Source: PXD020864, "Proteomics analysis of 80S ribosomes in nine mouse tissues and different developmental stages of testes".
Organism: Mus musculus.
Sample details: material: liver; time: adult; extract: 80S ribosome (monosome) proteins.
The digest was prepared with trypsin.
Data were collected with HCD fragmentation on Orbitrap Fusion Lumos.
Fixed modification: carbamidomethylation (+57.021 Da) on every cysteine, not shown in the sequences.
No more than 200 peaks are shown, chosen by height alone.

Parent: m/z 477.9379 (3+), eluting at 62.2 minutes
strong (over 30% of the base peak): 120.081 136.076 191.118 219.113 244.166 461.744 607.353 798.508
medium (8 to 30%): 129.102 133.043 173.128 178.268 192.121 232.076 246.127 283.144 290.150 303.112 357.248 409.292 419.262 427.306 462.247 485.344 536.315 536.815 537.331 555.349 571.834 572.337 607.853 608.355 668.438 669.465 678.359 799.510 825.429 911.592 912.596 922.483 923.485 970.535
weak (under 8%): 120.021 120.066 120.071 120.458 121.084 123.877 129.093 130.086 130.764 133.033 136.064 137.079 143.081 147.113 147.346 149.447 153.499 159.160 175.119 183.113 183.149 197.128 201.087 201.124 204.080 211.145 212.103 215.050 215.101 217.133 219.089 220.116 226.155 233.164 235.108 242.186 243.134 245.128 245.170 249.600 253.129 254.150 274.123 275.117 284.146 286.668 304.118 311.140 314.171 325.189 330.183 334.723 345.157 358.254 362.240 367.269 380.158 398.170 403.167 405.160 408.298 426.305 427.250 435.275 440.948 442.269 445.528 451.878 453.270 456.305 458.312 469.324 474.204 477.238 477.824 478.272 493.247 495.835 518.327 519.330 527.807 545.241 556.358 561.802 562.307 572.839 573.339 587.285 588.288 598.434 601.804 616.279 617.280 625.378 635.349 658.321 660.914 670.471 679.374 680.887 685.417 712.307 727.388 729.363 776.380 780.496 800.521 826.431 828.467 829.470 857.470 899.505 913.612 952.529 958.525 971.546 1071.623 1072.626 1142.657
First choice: AFAACLEAIKLPK - very strong
Molecular formula: C66H110N16O17S
Calculated mass: 1430.7956 Da
Share of listed intensity explained: 59%
Source protein: Formimidoyltransferase-cyclodeaminase (Ftcd, Q91XD4)
Protein's organism: Mus musculus
Precursor neutral mass: 1430.792 Da
Residues the ladder does not order: none
What each peak is: 147.113 (y1); 244.166 (y2); 357.248 (y3); 485.344 (y4); 598.434 (y5); 669.465 (y6); 798.508 (y7); 911.592 (y8); 456.305 (y8^2+); 1071.623 (y9); 536.315 (y9^2+); 1142.657 (y10); 571.834 (y10^2+); 607.353 (y11^2+); 680.887 (y12^2+); 219.113 (b2); 290.150 (b3); 129.102 (y1-H2O); 130.086 (y1-NH3); 226.155 (y2-H2O); 780.496 (y7-H2O); 527.807 (y9-NH3^2+); 191.118 (a2); 143.081 (internal AA); 183.149 (internal LP-CO); 201.087 (internal EA); 204.080 (internal AC-CO); 211.145 (internal LP); 232.076 (internal AC); 242.186 (internal IK); 243.134 (internal LE); 246.127 (internal CL-CO); 274.123 (internal CL); 303.112 (internal AAC); 314.171 (internal LEA); 345.157 (internal ACL); 403.167 (internal CLE); 426.305 (internal AIKL); 442.269 (internal EAIK); 474.204 (internal ACLE); 120.081 (immonium F); 133.043 (immonium C(cam)); 121.084 (immonium F iso1); 192.121 (a2 iso1); 220.116 (b2 iso1); 245.170 (y2 iso1); 304.118 (internal AAC iso1); 358.254 (y3 iso1); 536.815 (y9^2+ iso1); 572.337 (y10^2+ iso1); 572.839 (y10^2+ iso2); 573.339 (y10^2+ iso3); 607.853 (y11^2+ iso1); 608.355 (y11^2+ iso2); 670.471 (y6 iso1); 799.510 (y7 iso1); 912.596 (y8 iso1); 1072.626 (y9 iso1)